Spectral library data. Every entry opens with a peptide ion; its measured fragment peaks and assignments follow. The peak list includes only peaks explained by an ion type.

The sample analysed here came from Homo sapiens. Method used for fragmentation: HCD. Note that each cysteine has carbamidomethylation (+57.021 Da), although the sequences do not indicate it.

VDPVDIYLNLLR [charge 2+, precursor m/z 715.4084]
- 169.134 <39%> int(PV-CO)
- 175.118 <7%> y1
- 187.107 <9%> a2
- 197.128 <10%> int(PV)
- 215.103 <6%> b2
- 312.154 <55%> b3
- 425.238 <7%> int(PVDI)
- 427.181 <9%> int(DPVD)
- 515.326 <22%> y4
- 608.357 <38%> y10++
- 628.418 <10%> y5
- 791.474 <45%> y6
- 904.556 <32%> y7
- 1019.589 <100%> y8
- 1118.651 <22%> y9
- 1215.694 <10%> y10
Est. probability: 0.99